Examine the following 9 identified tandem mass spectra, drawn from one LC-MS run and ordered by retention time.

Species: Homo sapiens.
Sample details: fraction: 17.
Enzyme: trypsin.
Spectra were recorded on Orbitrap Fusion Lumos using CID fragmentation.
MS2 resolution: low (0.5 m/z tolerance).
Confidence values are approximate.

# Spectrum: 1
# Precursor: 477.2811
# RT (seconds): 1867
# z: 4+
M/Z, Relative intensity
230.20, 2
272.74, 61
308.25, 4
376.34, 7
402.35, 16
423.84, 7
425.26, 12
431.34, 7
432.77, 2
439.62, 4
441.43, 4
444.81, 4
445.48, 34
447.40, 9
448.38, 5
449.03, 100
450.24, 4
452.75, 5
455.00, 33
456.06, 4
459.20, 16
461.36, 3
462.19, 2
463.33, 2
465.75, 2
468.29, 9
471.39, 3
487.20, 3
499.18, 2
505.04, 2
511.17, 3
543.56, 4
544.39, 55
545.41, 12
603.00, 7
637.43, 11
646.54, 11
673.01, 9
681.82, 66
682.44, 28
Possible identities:
1) (+229.16)-ATSK(+229.16)PM(+15.99)GGSAPAK(+229.16): near certain
Monoisotopic mass: 1905.0962 Da
Precursor error: -0.5 ppm
Cleavages seen: 7 of 12
From protein: Cytoskeleton-associated protein 5 (CKAP5, Q14008)
Residues whose order the peaks leave open: A1-T2, S3-K4, P5-G8
Assigned peaks: 376.34 = y1, 447.40 = y2, 544.39 = y3, 272.74 = y3++, 402.35 = b2, 423.84 = b4++, 603.00 = b8++, 646.54 = b9++, 681.82 = b10++, 471.39 = b3-H2O, 637.43 = b9-H2O++, 673.01 = b10-H2O++, 461.36 = a3, 545.41 = y3 13C

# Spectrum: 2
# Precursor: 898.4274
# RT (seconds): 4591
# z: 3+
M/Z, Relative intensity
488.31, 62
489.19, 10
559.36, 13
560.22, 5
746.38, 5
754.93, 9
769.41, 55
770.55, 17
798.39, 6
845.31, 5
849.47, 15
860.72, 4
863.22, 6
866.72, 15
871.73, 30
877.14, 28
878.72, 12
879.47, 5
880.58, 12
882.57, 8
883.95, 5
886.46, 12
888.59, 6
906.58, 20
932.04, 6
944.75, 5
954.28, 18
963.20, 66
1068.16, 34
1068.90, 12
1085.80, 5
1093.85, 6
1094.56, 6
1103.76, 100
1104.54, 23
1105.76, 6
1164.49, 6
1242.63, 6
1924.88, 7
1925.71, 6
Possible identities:
1) (+229.16)-LSAC(+57.02)GSAC(+57.02)QGTEGSTDLPLAPESR: very likely
Monoisotopic mass: 2692.2635 Da
Precursor error: -1.2 ppm
Cleavages seen: 8 of 23
From protein: Angiopoietin-related protein 4 (ANGPTL4, Q9BY76)
Residues whose order the peaks leave open: L1-Q9, G10-E12, T15-D16, P18-L19, P21-R24
Assigned peaks: 488.31 = y4, 559.36 = y5, 769.41 = y7, 882.57 = y8, 1242.63 = y12, 1164.49 = b9, 754.93 = b13++, 798.39 = b14++, 906.58 = b16++, 1924.88 = b17, 963.20 = b17++, 1068.16 = b19++, 1103.76 = b20++, 954.28 = b17-H2O++, 1094.56 = b20-H2O++, 489.19 = y4 13C, 560.22 = y5 13C, 770.55 = y7 13C, 1925.71 = b17 13C

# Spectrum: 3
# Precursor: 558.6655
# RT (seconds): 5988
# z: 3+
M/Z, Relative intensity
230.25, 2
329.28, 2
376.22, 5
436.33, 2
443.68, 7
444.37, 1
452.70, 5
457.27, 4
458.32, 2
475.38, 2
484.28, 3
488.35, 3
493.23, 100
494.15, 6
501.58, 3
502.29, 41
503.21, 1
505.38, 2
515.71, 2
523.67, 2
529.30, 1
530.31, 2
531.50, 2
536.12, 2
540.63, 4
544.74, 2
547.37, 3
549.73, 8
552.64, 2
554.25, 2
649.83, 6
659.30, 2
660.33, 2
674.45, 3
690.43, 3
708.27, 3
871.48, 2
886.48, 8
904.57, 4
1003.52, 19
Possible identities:
1) (+229.16)-ASLQELLGQEK(+229.16): very likely
Monoisotopic mass: 1672.9765 Da
Precursor error: -1.1 ppm
Cleavages seen: 5 of 10
From protein: Histone-lysine N-methyltransferase, H3 lysine-79 specific (DOT1L, Q8TEK3)
Residues whose order the peaks leave open: A1-Q4, E5-L6, G8-Q9
Assigned peaks: 376.22 = y1, 505.38 = y2, 690.43 = y4, 523.67 = y7++, 436.33 = b6++, 493.23 = b7++, 649.83 = b10++, 488.35 = y2-NH3

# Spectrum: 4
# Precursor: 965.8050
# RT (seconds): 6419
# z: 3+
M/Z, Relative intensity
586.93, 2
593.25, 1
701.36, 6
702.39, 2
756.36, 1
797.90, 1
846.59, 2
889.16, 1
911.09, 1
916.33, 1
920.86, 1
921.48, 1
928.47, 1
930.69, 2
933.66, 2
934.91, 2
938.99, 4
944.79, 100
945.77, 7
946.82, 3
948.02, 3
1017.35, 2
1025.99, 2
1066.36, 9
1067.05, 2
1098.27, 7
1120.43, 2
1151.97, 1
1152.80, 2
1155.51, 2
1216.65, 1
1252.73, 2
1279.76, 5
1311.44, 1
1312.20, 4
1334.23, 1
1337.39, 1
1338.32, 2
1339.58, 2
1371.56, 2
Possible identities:
1) (+229.16)-YAEYFLRPM(+15.99)LQYVC(+57.02)DNSPEVR: very likely
Monoisotopic mass: 2894.3934 Da
Precursor error: -0.1 ppm
Cleavages seen: 1 of 20
From protein: Importin-5 (IPO5, O00410)
Residues whose order the peaks leave open: Y1-D15, N16-R21
Assigned peaks: 701.36 = y6, 1098.27 = b15++, 702.39 = y6 13C

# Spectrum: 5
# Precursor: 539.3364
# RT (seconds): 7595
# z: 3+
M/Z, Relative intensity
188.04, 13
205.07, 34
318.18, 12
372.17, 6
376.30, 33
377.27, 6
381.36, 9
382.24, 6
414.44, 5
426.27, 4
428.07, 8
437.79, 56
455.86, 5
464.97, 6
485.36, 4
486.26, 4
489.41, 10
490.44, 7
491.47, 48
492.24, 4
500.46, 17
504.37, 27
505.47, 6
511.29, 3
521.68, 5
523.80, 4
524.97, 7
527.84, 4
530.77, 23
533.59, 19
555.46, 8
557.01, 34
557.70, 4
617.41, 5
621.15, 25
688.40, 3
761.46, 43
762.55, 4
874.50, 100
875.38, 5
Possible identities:
1) (+229.16)-WAQVLTALQK(+229.16): very likely
Monoisotopic mass: 1614.9863 Da
Precursor error: +0.7 ppm
Cleavages seen: 5 of 9
From protein: TBC1 domain family member 14 (TBC1D14, Q9P2M4)
Residues whose order the peaks leave open: W1-L5
Assigned peaks: 376.30 = y1, 504.37 = y2, 617.41 = y3, 688.40 = y4, 414.44 = b5++, 464.97 = b6++, 500.46 = b7++, 557.01 = b8++, 621.15 = b9++, 486.26 = y2-H2O, 455.86 = b6-H2O++, 491.47 = b7-H2O++, 533.59 = precursor-H2O+++, 377.27 = y1 13C, 505.47 = y2 13C

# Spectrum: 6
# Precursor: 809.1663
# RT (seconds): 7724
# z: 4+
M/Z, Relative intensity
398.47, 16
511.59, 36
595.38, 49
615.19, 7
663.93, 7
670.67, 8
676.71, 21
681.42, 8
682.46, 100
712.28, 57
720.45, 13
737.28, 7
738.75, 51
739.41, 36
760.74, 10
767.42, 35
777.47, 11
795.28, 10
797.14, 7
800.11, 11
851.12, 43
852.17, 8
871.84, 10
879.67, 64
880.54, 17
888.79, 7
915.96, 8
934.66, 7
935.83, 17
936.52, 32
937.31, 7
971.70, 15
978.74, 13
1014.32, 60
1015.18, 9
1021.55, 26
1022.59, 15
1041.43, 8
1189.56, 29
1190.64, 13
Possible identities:
1) (+229.16)-ETLFTLDDQALGPELTAPAPEPPAEEPR: very likely
Monoisotopic mass: 3232.6342 Da
Precursor error: +0.6 ppm
Cleavages seen: 9 of 27
From protein: Conserved oligomeric Golgi complex subunit 8 (COG8, Q96MW5)
Residues whose order the peaks leave open: E1-F4, T5-L6, D7-Q9, P13-A17, P18-A19, P20-E21, P22-R28
Assigned peaks: 795.28 = y7, 398.47 = y7++, 1021.55 = y9, 511.59 = y9++, 1189.56 = y11, 595.38 = y11++, 851.12 = y16++, 879.67 = y17++, 935.83 = y18++, 971.70 = y19++, 720.45 = b4, 934.66 = b6, 767.42 = b12++, 777.47 = y7-H2O, 978.74 = b16-H2O++, 1014.32 = b17-H2O++, 1022.59 = y9 13C, 1190.64 = y11 13C

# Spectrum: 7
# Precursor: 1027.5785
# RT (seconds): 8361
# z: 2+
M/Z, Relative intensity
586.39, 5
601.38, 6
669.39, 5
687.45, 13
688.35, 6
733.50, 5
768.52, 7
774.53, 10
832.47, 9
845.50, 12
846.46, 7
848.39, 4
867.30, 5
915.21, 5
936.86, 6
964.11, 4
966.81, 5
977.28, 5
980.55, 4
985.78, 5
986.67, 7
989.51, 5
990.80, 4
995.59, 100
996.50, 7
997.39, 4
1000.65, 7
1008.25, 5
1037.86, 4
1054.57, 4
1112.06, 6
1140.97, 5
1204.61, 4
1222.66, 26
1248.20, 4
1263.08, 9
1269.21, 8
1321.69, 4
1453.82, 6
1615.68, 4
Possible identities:
1) (+229.16)-LSGVM(+15.99)VPAPIQDLEALR: very likely
Monoisotopic mass: 2053.1445 Da
Precursor error: -1.0 ppm
Cleavages seen: 5 of 16
From protein: Ataxin-10 (ATXN10, Q9UBB4)
Residues whose order the peaks leave open: L1-V4, P7-A8, P9-D12, L13-R17
Assigned peaks: 601.38 = y5, 1054.57 = y9, 1222.66 = y11, 586.39 = b4, 733.50 = b5, 832.47 = b6, 1000.65 = b8, 1453.82 = b12, 1204.61 = y11-H2O

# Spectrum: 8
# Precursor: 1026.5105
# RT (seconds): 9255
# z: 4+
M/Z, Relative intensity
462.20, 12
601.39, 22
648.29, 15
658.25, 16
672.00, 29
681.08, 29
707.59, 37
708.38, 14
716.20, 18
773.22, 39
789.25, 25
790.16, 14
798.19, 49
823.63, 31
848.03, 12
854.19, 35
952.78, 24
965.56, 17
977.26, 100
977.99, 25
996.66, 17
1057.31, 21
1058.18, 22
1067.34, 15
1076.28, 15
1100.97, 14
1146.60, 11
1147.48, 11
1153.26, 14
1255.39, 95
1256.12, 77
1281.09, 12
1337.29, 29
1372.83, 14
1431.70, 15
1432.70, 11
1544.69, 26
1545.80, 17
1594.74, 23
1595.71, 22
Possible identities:
1) (+229.16)-SNGLGPVM(+15.99)SGNTAYPVISC(+57.02)PPLTPDWGVQDVWSSLR: very likely
Monoisotopic mass: 4102.0131 Da
Precursor error: -0.1 ppm
Cleavages seen: 14 of 35
From protein: Bifunctional phosphoribosylaminoimidazole carboxylase/phosphoribosylaminoimidazole succinocarboxamide synthetase (PAICS, P22234)
Residues whose order the peaks leave open: S1-L4, P6-V7, M8-T12, P15-I17, P20-L22, P24-W26, G27-V31, S33-R36
Assigned peaks: 462.20 = y4, 648.29 = y5, 1146.60 = y10, 1544.69 = y13, 773.22 = y13++, 823.63 = y14++, 977.26 = y17++, 1057.31 = y18++, 1100.97 = y19++, 1255.39 = y22++, 601.39 = b4, 658.25 = b5, 854.19 = b7, 681.08 = b12++, 1431.70 = b13, 1594.74 = b14, 798.19 = b14++, 1076.28 = b19++, 1432.70 = b13 13C, 1545.80 = y13 13C, 1595.71 = b14 13C

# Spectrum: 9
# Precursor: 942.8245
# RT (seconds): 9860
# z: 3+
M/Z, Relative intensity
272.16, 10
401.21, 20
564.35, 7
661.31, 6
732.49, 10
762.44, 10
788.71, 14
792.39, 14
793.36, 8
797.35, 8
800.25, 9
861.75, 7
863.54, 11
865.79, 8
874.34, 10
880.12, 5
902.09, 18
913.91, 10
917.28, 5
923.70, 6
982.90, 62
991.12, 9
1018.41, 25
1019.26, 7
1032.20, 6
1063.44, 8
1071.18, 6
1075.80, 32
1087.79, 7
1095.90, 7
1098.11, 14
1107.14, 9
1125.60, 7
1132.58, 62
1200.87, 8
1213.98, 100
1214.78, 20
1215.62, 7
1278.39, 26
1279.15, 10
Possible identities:
1) (+229.16)-FGQVTPM(+15.99)EVDILFQLADLYEPR: very likely
Monoisotopic mass: 2825.4513 Da
Precursor error: +0.1 ppm
Cleavages seen: 9 of 21
From protein: Electrogenic aspartate/glutamate antiporter SLC25A13, mitochondrial (SLC25A13, Q9UJS0)
Residues whose order the peaks leave open: F1-V4, P6-L12, F13-L15, P21-R22
Assigned peaks: 272.16 = y2, 401.21 = y3, 564.35 = y4, 792.39 = y6, 863.54 = y7, 661.31 = b4, 762.44 = b5, 788.71 = b12++, 982.90 = b15++, 1018.41 = b16++, 1075.80 = b17++, 1132.58 = b18++, 1213.98 = b19++, 1278.39 = b20++, 902.09 = y15-H2O++, 793.36 = y6 13C